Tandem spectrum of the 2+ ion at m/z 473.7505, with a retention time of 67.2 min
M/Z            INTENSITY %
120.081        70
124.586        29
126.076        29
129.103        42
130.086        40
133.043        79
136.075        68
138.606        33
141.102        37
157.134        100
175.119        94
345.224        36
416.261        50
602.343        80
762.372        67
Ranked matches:
- ALC(cam)WAIGR - 0.99
Mods: carbamidomethylation on C3
Chemical formula: C42H67N13O10S
Intensity explained: 59%
From protein: Ribonuclease HII (rnhB, B4F256)
Taxon: Proteus mirabilis
Observed mass: 945.486 Da
Order not fixed by the main ion series: A1-L2, I6-G7
Ions assigned: 157.134: a2, 175.119: y1, 602.343: y5, 133.043: Imm-C(cam), 762.372: y6, 416.261: y4, 345.224: y3

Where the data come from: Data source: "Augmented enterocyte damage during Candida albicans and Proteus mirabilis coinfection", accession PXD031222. Species listed for the study: Candida albicans and Proteus mirabilis HI4320. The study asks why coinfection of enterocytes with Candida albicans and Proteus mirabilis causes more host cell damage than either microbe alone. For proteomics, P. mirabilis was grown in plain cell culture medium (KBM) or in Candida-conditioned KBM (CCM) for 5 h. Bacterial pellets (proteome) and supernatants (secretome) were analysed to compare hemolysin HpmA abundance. The sample: strain: HI4320; medium: KBM cell culture medium; treatment: none (unconditioned medium); time: 5 h. The digesting enzyme was trypsin. Mass spectrometer used: Q Exactive HF.